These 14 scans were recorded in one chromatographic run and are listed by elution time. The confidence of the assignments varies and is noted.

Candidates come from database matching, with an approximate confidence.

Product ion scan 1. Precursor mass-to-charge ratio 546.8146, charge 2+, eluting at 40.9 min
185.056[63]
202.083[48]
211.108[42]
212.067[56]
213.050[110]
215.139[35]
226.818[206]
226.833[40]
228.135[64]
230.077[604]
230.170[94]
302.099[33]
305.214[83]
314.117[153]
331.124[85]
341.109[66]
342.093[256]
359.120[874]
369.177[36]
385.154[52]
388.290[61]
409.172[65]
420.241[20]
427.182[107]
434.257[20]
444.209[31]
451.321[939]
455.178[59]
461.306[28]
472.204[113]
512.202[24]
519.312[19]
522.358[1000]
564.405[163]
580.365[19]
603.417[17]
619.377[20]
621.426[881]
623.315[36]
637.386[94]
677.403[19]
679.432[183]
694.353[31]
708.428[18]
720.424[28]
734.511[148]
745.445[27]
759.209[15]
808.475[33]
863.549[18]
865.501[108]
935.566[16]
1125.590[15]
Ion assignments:
mz,ion
202.08,a2
212.07,b2-H2O
213.05,b2-NH3
230.08,b2
305.21,cleaved tag
331.12,a3
341.11,b3-H2O
342.09,b3-NH3
359.12,b3
444.21,a4
451.32,y1
455.18,b4-NH3
472.20,b4
522.36,y2
603.42,y3-H2O
621.43,y3
734.51,y4
863.55,y5
Hits:
* DNEIVAK[TMTpro] | 99%
Share of listed intensity explained: 73%

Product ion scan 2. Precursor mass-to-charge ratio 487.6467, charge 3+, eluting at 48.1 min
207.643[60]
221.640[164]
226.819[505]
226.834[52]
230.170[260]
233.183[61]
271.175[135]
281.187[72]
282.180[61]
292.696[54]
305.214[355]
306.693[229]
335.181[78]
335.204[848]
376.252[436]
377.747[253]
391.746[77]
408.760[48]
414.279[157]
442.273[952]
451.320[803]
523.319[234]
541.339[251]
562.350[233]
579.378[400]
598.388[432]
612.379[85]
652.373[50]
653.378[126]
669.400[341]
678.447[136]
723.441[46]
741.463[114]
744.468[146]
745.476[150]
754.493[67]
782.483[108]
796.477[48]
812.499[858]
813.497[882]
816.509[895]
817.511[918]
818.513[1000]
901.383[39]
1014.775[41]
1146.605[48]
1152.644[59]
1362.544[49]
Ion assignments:
mz,ion
221.64,b1(2+)
271.18,b2(2+)
305.21,cleaved tag
306.69,b3(2+)
335.20,b4(2+)
391.75,b5(2+)
414.28,a1
442.27,b1
451.32,y1
541.34,b2
562.35,y2-NH3
579.38,y2
612.38,b3
669.40,b4
678.45,y3
754.49,a5
782.48,b5
Hits:
* [TMTpro]-HVAGLVQK[TMTpro] picked at isotope +1 | 99%
Share of listed intensity explained: 40%
Species: Bdellovibrio bacteriovorus

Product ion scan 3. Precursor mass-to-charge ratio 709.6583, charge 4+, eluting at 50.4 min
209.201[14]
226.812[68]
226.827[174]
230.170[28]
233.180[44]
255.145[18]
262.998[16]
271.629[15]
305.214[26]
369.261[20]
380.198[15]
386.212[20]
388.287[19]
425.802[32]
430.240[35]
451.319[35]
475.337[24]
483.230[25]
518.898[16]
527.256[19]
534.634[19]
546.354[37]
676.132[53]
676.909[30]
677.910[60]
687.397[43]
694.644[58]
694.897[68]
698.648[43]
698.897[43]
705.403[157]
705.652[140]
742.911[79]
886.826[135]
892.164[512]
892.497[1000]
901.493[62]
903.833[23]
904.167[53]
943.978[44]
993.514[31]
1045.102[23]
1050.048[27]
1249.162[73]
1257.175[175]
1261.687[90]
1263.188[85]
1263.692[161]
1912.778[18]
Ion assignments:
mz,ion
305.21,cleaved tag
369.26,b1(2+)
425.80,b2(2+)
430.24,y4
475.34,b3(2+)
527.26,y5-NH3
687.40,b7(2+)
705.40,prec-NH3(4+)
705.65,prec-NH3(4+) iso1
943.98,y15(2+)
993.51,y16(2+)
1050.05,y17(2+)
Hits:
* [TMTpro]-K[TMTpro]IVTEGDK[TMTpro]SSVVNNPTGR, carrying a sodium ion in place of a proton (+21.982 Da) at an undetermined site | 40%

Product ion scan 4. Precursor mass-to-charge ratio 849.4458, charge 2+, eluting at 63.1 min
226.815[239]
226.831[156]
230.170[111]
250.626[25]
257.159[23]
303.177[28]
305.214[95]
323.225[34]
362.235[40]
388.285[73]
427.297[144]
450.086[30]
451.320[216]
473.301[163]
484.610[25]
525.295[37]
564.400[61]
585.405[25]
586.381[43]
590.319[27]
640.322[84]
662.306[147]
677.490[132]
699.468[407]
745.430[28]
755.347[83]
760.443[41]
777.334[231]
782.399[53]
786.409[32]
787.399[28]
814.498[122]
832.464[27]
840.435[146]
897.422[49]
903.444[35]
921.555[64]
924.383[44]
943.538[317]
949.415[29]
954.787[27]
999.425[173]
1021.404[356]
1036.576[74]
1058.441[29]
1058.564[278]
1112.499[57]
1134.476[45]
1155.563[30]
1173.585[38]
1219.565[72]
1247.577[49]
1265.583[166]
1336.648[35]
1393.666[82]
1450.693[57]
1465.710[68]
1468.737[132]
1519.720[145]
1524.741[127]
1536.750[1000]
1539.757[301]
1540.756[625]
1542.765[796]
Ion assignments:
mz,ion
305.21,cleaved tag
362.24,b1
451.32,y1
525.30,b2
564.40,y2
640.32,b3
677.49,y3
755.35,b4
814.50,y4
840.44,prec-H2O(2+)
943.54,y5
1021.40,b6
1058.56,y6
1134.48,b7
1155.56,y7-H2O
1173.59,y7
1247.58,b8
1336.65,y8
Hits:
* [TMTpro]-GYDDEDILK[TMTpro] with a sodium ion in place of a proton (+21.982 Da); the site is not settled | 90%

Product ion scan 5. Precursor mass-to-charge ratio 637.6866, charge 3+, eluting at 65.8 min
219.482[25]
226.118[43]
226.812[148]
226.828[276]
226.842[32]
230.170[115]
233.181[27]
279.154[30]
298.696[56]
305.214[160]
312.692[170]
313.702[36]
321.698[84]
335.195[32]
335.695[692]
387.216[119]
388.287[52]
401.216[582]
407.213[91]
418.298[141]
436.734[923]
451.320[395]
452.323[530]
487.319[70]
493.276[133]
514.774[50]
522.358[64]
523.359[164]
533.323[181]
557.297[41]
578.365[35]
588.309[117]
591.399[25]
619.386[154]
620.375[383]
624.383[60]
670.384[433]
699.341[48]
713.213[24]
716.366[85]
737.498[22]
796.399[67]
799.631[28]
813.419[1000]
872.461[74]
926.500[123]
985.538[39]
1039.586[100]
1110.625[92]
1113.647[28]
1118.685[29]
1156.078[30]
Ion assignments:
mz,ion
226.12,internal PQ
305.21,cleaved tag
335.70,b3(2+)
401.22,b4(2+)
407.21,y7(2+)
418.30,b1
436.73,b5(2+)
493.28,b6(2+)
533.32,b2
588.31,y5
670.38,b3
699.34,y6-NH3
716.37,y6
796.40,y7-NH3
813.42,y7
872.46,b5
926.50,y8
985.54,b6
1039.59,y9
1110.63,y10
Hits:
* [TMTpro]-IS[Formyl]HMALLPQGQVER | 90%
Share of listed intensity explained: 61%
Species: Bdellovibrio bacteriovorus

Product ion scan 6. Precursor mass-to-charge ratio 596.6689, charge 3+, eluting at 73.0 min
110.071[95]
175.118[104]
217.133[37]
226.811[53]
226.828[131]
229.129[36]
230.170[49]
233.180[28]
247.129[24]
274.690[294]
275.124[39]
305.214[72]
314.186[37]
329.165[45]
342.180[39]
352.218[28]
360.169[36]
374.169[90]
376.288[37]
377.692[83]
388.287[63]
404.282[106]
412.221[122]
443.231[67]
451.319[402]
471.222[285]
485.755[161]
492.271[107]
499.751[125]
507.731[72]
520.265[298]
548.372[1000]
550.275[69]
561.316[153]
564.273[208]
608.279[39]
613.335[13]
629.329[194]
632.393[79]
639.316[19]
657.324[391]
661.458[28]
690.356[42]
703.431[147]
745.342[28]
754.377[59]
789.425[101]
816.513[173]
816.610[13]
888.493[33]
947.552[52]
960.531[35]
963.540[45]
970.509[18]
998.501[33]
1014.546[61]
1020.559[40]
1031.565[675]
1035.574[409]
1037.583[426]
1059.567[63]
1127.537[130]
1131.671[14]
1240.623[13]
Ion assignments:
mz,ion
274.69,y2(2+)
305.21,cleaved tag
451.32,y1
499.75,b5(2+)
548.37,y2
564.27,b6(2+)
661.46,y3
690.36,y8-NH3(2+)
970.51,a5
998.50,b5
1127.54,b6
1240.62,b7
Hits:
* [TMTpro]-SWC[Trioxidation]LREIPK[TMTpro] | 80%

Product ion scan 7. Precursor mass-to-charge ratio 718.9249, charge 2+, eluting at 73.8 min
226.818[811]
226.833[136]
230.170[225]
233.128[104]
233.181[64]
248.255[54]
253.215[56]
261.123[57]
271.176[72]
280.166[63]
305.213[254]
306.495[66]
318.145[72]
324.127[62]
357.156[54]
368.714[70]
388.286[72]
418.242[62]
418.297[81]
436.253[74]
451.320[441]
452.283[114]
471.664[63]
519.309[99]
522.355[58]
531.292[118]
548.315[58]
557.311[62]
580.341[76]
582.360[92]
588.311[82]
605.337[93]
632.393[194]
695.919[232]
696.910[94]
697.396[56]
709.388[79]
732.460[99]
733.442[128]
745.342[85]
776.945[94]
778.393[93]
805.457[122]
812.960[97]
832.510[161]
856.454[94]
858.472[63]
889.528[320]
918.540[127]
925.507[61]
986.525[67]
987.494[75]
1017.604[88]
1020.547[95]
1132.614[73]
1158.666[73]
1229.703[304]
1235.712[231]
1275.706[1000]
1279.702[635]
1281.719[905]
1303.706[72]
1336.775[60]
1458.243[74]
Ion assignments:
mz,ion
271.18,y2-NH3
305.21,cleaved tag
519.31,b2
531.29,y4-NH3
548.32,y4
588.31,y5-NH3
605.34,y5
632.39,b3
733.44,b4
805.46,y7
832.51,b5
889.53,b6
918.54,y8
1017.60,y9
Hits:
* [TMTpro]-S[Formyl]VITVGPYLR | 90%
Share of listed intensity explained: 20%

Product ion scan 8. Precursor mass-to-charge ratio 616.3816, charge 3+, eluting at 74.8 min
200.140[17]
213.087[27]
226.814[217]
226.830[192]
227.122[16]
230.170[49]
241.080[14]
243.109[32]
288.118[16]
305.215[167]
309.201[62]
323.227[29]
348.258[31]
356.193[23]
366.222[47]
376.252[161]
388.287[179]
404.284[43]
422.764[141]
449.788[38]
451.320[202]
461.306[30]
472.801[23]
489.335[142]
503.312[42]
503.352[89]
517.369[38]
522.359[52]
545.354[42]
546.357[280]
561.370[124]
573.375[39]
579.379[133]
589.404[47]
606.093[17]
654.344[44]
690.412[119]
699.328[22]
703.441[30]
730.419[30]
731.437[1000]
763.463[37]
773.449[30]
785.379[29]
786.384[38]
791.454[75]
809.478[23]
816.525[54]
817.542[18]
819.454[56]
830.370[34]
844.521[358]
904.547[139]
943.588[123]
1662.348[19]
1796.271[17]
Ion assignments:
mz,ion
213.09,internal TE[Dehydrated]
243.11,internal GAN
305.22,cleaved tag
348.26,a1
356.19,internal LGAN
376.25,b1
451.32,y1
489.34,b2
522.36,y2
546.36,b3
561.37,y3-H2O
579.38,y3
690.41,y4
703.44,a5
731.44,b5
773.45,y5-H2O
791.45,y5
816.53,a6
844.52,b6
904.55,y6
943.59,b7
Hits:
* [TMTpro]-ALGANLVLTE[Dehydrated]GAK[TMTpro] | 55%
* [TMTpro]-ALGANLVLT[Dehydrated]EGAK[TMTpro] | 35%

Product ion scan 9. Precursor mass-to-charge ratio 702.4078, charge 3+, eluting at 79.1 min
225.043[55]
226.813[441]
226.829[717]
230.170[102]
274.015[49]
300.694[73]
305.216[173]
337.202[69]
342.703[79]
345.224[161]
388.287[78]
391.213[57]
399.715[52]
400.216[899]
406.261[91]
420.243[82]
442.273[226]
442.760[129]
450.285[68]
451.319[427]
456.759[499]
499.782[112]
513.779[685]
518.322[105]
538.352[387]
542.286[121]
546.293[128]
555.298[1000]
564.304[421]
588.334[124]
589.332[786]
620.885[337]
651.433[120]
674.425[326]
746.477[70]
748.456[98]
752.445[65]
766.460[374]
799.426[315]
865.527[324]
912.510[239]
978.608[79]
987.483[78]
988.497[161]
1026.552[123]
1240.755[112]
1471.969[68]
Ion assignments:
mz,ion
305.22,cleaved tag
342.70,b3(2+)
391.21,b4-H2O(2+)
400.22,b4(2+)
442.27,b1
451.32,y1
456.76,b5(2+)
513.78,b6(2+)
538.35,y2
555.30,b7-H2O(2+)
564.30,b7(2+)
651.43,y3
748.46,y4-H2O
766.46,y4
799.43,b4
865.53,y5
912.51,b5
978.61,y6
1026.55,b6
Hits:
* [TMTpro]-HLEDLNTLVS[Formyl]LSK[TMTpro] | 90%
Share of listed intensity explained: 58%
Species: Bdellovibrio bacteriovorus

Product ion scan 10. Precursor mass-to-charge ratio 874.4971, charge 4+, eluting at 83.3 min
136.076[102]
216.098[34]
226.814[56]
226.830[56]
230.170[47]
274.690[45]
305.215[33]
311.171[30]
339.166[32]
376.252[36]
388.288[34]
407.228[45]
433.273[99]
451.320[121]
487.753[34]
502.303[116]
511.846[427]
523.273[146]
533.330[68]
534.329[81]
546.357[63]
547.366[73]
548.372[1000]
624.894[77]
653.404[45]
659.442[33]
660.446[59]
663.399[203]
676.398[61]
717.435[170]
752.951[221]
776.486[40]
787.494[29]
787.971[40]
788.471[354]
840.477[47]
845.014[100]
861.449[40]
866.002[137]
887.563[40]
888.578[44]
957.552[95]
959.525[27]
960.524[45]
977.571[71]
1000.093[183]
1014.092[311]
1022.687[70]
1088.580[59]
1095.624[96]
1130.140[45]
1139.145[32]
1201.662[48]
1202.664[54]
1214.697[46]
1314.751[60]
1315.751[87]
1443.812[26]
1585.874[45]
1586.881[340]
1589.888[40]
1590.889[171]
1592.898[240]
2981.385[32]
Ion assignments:
mz,ion
136.08,immonium Y
216.10,internal SQ
274.69,y2(2+)
305.22,cleaved tag
339.17,internal LD[Dehydrated]Q
376.25,b1
451.32,y1
511.85,b4(2+)
548.37,y2
624.89,b6(2+)
653.40,b7(2+)
663.40,y3
717.44,b8(2+)
752.95,b9(2+)
776.49,y4
788.47,b10(2+)
845.01,b11(2+)
957.55,b13(2+)
960.52,y14(2+)
1014.09,b14(2+)
1022.69,b4
1095.62,b15(2+)
1130.14,b16-H2O(2+)
1139.15,b16(2+)
Hits:
* [TMTpro]-ATLK[TMTpro]PEGQAALD[Dehydrated]QLYSQLSNLDPK[TMTpro] | 85%
Share of listed intensity explained: 55%

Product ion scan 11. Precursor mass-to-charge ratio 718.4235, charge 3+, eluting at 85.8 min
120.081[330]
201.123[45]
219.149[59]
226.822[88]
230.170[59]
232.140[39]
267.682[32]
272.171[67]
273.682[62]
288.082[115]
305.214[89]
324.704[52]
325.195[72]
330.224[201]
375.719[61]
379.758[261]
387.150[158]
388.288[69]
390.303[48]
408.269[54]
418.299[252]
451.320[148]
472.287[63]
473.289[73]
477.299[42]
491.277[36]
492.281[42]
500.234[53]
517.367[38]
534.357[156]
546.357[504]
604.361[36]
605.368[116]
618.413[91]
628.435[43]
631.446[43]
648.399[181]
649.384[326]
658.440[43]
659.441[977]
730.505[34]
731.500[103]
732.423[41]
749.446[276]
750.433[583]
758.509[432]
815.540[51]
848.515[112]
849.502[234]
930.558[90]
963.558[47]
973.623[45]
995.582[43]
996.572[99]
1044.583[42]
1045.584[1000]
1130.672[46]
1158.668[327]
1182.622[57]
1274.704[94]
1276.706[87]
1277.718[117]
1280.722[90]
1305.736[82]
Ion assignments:
mz,ion
120.08,immonium F
201.12,internal VT
267.68,y2(2+)
288.08,internal GDD
305.21,cleaved tag
324.70,y3(2+)
387.15,internal VGDD
390.30,a1
418.30,b1
451.32,y1
534.36,y2
546.36,b2
631.45,a3
648.40,y3
659.44,b3
732.42,y4-NH3
749.45,y4
758.51,b4
848.52,y5
930.56,b6
995.58,y6
1045.58,b7
1130.67,a8
1158.67,b8
1305.74,b9
Hits:
* [TMTpro]-IQLVGDDLFVTNT[Dehydrated]K[TMTpro] | 90%
Share of listed intensity explained: 60%

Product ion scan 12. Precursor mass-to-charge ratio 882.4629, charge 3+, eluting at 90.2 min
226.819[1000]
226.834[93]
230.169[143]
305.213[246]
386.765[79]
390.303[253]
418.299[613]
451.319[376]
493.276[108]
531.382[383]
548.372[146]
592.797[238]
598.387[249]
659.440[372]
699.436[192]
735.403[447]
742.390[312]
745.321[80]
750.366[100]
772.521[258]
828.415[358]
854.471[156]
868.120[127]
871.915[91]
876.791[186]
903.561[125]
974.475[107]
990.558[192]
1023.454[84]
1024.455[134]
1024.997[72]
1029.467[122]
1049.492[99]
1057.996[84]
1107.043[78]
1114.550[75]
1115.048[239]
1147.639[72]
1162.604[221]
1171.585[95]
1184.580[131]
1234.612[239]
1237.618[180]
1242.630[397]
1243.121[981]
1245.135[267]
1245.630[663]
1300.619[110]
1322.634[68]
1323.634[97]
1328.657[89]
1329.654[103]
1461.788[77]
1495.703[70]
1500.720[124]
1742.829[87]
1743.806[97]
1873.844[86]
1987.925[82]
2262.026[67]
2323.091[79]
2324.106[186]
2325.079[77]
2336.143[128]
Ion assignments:
mz,ion
305.21,cleaved tag
390.30,a1
418.30,b1
451.32,y1
531.38,b2
592.80,y7(2+)
598.39,y2
659.44,b3
699.44,y3
750.37,y10(2+)
772.52,b4
871.92,y12(2+)
876.79,prec-NH3(3+)
903.56,b5
990.56,y5
1049.49,y15-NH3(2+)
1058.00,y15(2+)
1114.55,y16(2+)
1184.58,y7
1461.79,b10
1742.83,y12
1873.84,y13
Hits:
* [TMTpro]-LIQLMNETVDGDYQTFK[TMTpro] and a sodium ion in place of a proton (+21.982 Da), position not fixed by the fragments | 90%

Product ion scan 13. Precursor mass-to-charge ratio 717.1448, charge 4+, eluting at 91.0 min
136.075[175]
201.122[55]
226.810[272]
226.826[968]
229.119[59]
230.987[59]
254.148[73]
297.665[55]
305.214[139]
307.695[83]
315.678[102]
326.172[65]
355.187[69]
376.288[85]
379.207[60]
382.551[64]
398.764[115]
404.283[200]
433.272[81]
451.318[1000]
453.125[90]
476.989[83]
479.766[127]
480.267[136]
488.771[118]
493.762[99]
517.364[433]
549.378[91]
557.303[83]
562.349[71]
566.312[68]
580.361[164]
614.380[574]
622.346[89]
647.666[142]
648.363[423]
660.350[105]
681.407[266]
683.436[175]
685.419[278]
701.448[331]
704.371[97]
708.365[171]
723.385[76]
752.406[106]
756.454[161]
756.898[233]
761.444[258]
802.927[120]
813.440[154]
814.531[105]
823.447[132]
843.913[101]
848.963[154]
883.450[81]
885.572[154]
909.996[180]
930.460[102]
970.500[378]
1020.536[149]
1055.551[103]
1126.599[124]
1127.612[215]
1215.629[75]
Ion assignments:
mz,ion
136.08,immonium Y
305.21,cleaved tag
307.70,y2(2+)
433.27,b1
451.32,y1
614.38,y2
648.36,b4
685.42,y3
752.41,y11(2+)
756.45,y4
761.44,b5
802.93,y12(2+)
910.00,y14(2+)
Hits:
* [TMTpro]-QGTGINTATITQIAQDVAAAYK[TMTpro] plus a sodium ion in place of a proton (+21.982 Da), site not determined | 40%

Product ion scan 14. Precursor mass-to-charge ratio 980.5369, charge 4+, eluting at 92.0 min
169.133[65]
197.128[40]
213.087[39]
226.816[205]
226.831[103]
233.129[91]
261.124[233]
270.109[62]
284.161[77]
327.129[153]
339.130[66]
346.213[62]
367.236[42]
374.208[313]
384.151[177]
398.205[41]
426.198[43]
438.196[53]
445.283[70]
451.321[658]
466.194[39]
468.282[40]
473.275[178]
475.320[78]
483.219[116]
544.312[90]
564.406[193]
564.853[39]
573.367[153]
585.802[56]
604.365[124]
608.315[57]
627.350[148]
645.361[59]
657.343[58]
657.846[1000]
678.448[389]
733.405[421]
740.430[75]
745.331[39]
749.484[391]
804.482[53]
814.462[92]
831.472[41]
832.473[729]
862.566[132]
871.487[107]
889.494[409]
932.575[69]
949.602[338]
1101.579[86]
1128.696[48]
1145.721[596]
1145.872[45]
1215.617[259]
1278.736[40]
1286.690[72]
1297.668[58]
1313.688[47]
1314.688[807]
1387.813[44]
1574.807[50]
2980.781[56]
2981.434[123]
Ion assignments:
mz,ion
169.13,internal VP-CO
197.13,internal VP
213.09,internal PN[Deamidated]
233.13,internal PY-CO
261.12,internal PY
270.11,internal GPN[Deamidated]
284.16,internal PVS
327.13,internal PN[Deamidated]N
374.21,internal PYI
384.15,internal GPN[Deamidated]N
426.20,internal PN[Deamidated]NV
451.32,y1
468.28,internal PVSLA
473.28,internal VPYI
475.32,b2
544.31,internal PYIVA
564.41,y2
564.85,y8-NH3(2+)
573.37,y8(2+)
604.37,b3
645.36,internal PYIVAT
678.45,y3
733.41,b4
749.48,y4
804.48,a5
814.46,b5-H2O
832.47,b5
862.57,y5
871.49,b6-H2O
889.49,b6
932.58,y6-NH3
949.60,y6
1101.58,b8
1128.70,y8-NH3
1145.72,y8
1215.62,b9
1286.69,a10
1297.67,b10-NH3
1314.69,b10
1387.81,y11
1574.81,b12
Hits:
* [TMTpro]-GIEEVGPN[Deamidated]NVPYIVATITSNSAGGQPVSLANLK[TMTpro] | 95%
Share of listed intensity explained: 76%

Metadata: Digestion of the proteins employed trypsin. The instrument was Orbitrap Fusion Lumos.